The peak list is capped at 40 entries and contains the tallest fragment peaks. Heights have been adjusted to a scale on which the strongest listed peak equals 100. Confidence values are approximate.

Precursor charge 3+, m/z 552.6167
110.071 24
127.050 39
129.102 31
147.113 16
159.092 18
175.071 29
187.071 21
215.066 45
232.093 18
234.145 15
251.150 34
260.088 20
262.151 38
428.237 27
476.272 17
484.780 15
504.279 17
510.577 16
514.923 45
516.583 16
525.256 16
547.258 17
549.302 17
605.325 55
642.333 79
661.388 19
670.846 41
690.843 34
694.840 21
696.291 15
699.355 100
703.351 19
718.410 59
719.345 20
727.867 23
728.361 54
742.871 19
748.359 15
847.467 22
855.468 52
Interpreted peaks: y1 at 147.113 | y4 at 476.272 | y5 at 661.388 | y6 at 847.467 | y11^2 at 703.351 | y12^3 at 514.923 | b2 at 251.150 | b6 at 696.291 | b11^2 at 690.843 | y1-H2O at 129.102 | y11-NH3^2 at 694.840 | H immonium at 110.071 | W immonium at 159.092
Sequence: IHQDDSLWK(+57.02)SIEK
Match confidence: good, 90%
Formula: C73H114N20O24
Bonds covered: 8 of 12
Protein match: Condensin complex subunit 1 (dpy-28, Q9U2M1)
Protein positions: 919-931

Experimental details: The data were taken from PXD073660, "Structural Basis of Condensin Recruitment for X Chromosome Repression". This sample is of Caenorhabditis elegans origin. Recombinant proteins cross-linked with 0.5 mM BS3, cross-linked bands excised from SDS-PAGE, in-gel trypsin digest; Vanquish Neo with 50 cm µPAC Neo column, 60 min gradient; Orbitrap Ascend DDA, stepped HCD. Conditions of this sample: treatment: BS3 cross-linking; dose: 0.5 mM BS3; extract: in-gel trypsin digest of cross-linked bands. The protein sample was treated with trypsin for digestion. Acquisition instrument: Orbitrap Ascend.